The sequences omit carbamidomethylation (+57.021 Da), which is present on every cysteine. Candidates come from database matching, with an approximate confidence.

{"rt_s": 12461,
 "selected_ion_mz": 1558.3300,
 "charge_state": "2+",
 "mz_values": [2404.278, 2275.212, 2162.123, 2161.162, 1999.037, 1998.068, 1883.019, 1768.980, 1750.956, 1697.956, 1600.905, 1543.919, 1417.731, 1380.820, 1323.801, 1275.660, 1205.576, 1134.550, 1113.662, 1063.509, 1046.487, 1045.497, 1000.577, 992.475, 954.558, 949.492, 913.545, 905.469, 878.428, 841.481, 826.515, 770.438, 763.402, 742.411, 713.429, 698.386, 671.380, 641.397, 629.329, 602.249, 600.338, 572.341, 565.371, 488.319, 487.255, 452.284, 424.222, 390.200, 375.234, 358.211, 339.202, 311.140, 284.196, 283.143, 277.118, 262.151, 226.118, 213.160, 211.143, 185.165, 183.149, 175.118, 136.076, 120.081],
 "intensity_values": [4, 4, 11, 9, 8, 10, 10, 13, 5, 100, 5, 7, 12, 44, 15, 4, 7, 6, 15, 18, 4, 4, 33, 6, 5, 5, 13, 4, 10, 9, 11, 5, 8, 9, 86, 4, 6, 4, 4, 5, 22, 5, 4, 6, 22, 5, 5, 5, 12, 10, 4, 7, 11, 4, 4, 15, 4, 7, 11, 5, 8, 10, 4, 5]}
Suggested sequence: LVAAPLFELYDNAPGYGPIISSLPQLLSR via the M+1 peak, 0.65; alternatively LVAAPLFELYDN(+0.98)APGYGPIISSLPQLLSR, 0.25
Protein match: Cleavage and polyadenylation specificity factor subunit 5 (NUDT21, O43809); Species: Homo sapiens; Measured neutral mass: 3114.645 Da (M+1 peak)
Assignments for the leading candidate: 1697.956: y(16), 713.429: y(6), 1380.820: y(13), 1000.577: y(9), 600.338: int PLFEL, 487.255: int PLFE, 1323.801: y(12), 1113.662: y(10), 262.151: y(2), 1768.980: y(17), 913.545: y(8), 1417.731: b(13), 375.234: y(3), 826.515: y(7), 211.143: int PL, 284.196: b(3), 358.211: y(3)-NH3, 175.118: y(1), 1998.068: y(19), 1883.019: y(18), 841.481: b(8), 763.402: int PLFELY, 183.149: int PL-CO, 213.160: b(2), 488.319: y(4), 120.081: immonium F, 390.200: int LFE, 1600.905: y(15), 954.558: b(9), 452.284: b(5), 185.165: a(2), 565.371: b(6), 339.202: int LPQ, 1275.660: y(23)²⁺, 277.118: int FE, 136.076: immonium Y, 226.118: int PQ

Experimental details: Organism: Homo sapiens. Sample details: run type: fraction series; strain: HEK293; material: cells; dose: 250 µg peptide; fraction: 02. Digest: trypsin. Fragmented by HCD.